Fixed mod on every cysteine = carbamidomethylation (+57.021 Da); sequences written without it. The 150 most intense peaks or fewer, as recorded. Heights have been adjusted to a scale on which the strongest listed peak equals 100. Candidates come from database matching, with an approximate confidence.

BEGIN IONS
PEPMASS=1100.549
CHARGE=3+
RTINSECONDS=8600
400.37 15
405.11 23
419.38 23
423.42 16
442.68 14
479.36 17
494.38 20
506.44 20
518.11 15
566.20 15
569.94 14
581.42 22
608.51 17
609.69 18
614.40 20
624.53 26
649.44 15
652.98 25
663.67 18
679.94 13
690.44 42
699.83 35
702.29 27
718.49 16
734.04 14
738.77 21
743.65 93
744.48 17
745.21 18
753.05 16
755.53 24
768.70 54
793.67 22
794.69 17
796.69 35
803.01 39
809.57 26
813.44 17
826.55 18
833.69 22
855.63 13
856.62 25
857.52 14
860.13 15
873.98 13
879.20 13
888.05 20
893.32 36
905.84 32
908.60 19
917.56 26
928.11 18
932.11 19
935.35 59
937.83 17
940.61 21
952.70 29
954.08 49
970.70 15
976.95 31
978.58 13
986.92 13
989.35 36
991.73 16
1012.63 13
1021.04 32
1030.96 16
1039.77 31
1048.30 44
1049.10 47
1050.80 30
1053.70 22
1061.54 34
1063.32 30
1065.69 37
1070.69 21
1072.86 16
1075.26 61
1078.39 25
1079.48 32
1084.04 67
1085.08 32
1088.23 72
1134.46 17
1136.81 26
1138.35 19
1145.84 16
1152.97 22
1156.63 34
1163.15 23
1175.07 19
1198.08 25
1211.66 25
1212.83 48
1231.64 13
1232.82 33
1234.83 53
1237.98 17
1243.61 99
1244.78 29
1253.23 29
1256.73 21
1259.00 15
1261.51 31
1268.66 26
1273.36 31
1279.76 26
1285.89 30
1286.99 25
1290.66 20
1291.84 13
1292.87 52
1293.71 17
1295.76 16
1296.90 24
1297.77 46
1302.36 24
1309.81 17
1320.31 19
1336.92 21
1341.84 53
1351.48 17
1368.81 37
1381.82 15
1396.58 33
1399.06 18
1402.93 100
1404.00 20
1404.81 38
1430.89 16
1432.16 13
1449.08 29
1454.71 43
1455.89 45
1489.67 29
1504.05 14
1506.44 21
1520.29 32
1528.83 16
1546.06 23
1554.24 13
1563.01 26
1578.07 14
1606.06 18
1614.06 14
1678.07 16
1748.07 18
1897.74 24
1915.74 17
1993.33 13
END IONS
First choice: IIDELNNQQADAAWITTPLNVYYFTGYR[Label:13C(6)15N(4)] [unlikely]
Ion assignments: y3+ at 405.11, y4+ at 506.44, y13++ at 803.01, b8+ or b17-H2O++ at 940.61, y15++ at 952.70, y8+ at 1078.39, b13+ at 1396.58, y11+ at 1402.93, y11+ iso1 at 1404.00

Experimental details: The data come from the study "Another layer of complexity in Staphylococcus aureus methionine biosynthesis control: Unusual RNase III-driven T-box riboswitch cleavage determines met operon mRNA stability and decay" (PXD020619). Sample origin: Staphylococcus aureus subsp. aureus str. Newman. The enzyme used for digestion was trypsin. How were the ions fragmented? By CID. MS2 resolution: low (0.5 m/z tolerance).